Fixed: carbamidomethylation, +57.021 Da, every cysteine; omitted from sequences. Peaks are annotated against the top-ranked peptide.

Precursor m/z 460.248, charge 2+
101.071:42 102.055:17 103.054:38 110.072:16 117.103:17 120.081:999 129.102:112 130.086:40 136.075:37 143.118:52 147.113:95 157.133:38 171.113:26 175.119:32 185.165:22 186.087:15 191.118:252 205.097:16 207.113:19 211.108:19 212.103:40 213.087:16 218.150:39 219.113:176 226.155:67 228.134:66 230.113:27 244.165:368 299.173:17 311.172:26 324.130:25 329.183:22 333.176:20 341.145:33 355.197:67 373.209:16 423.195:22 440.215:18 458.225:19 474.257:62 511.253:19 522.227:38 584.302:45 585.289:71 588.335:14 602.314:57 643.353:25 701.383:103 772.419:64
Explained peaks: [(147.113, "y1"), (244.165, "y2"), (373.209, "y3"), (474.257, "y4"), (602.314, "y5"), (701.383, "y6"), (772.419, "y7"), (219.113, "b2"), (129.102, "y1-18"), (130.086, "y1-17"), (226.155, "y2-18"), (355.197, "y3-18"), (584.302, "y5-18"), (585.289, "y5-17"), (191.118, "a2"), (143.118, "internal-AV-28"), (171.113, "internal-AV"), (212.103, "internal-QT-18"), (228.134, "internal-VQ"), (230.113, "internal-QT"), (299.173, "internal-AVQ"), (311.172, "internal-VQT-18"), (329.183, "internal-VQT"), (458.225, "internal-VQTE"), (101.071, "imm. Q"), (102.055, "imm. E"), (120.081, "imm. F")]
Top candidate: FAVQTEPK, 0.99
Calculated monoisotopic mass: 918.4811 Da
Share of listed intensity explained: 85%
Cleavages seen: 7 of 7
Taxon: Phaeodactylum tricornutum

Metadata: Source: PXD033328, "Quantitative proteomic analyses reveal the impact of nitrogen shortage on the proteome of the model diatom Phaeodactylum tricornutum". The biological material was derived from Phaeodactylum tricornutum. Experimental condition: strain: Pt1 CCMP2561; material: cells; time: 7 days. Protease: trypsin. Instrument = Q Exactive HF; fragmentation = HCD.